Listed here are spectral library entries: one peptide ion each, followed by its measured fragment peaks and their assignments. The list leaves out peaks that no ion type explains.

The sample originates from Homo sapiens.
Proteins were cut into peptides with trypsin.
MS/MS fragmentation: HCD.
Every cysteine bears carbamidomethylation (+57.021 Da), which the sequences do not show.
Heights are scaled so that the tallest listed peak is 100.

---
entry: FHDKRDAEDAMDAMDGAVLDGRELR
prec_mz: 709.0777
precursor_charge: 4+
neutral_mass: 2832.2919
mass_to_charge: [253.093,257.139,285.134,288.202,315.687,500.234,543.306,557.748,593.265,600.819,630.368,658.789,666.340,672.312,672.562,701.857,716.300,728.368,751.816,759.368,812.053,824.889,841.451,850.393,860.409,917.920]
intensity: [11,27,72,45,62,12,100,34,33,41,20,11,41,34,37,66,28,13,18,85,37,36,18,46,29,11]
assignment: ["internal-HD","a2","b2","y2","y5^2+","b8^2+","y10^2+","b9^2+","b10^2+","y11^2+","y5","b11^2+","y12^2+","y24^4+","y24^4+ isotope","y13^2+","b12^2+","y6-17","b13^2+","y14^2+","y22^3+","y15^2+","y7-17","y23^3+","y16^2+","y17^2+"]
Confidence: 99%

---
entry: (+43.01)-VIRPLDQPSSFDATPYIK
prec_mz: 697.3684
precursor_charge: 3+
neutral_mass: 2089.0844
mass_to_charge: [120.081,129.103,130.087,136.076,143.082,147.113,157.097,185.092,201.124,229.119,233.129,260.197,261.124,374.208,412.268,520.314,613.308,621.364,622.408,692.401,737.432,807.426,848.465,865.491,954.496,1041.528,1128.561,1225.613]
intensity: [40,19,13,18,13,21,12,12,15,15,15,22,25,11,27,71,9,11,11,20,100,34,12,100,18,25,15,12]
assignment: ["imm. F","y1-18","y1-17","imm. Y","b1","y1","internal-PS-28","internal-PS","internal-LD-28","internal-LD","internal-PY-28","y2","internal-PY","internal-PYI","b3","y4","y11^2+","y5","b5","y6","b6","y7","b7-17","b7","y8","y9","y10","y11"]
Confidence: 99%

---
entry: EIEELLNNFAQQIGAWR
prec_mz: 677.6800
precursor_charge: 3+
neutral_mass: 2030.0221
mass_to_charge: [120.081,175.119,215.139,225.124,241.082,243.134,259.093,354.167,361.199,372.177,432.236,483.208,489.257,501.218,596.294,602.342,614.304,713.369,730.401,841.436,858.460,912.469,929.496,938.453,955.473,1059.537,1076.567]
intensity: [65,20,36,16,11,18,29,20,13,18,10,23,100,13,12,58,16,14,51,21,59,11,57,10,10,23,11]
assignment: ["imm. F","y1","a2","b2-18","internal-EE-18","b2","internal-EE","b3-18","y2","b3","y3","b4-18","y4","b4","b5-18","y5","b5","y6-17","y6","b7","y7","y8-17","y8","b8-17","b8","y9-17","y9"]
Confidence: 99%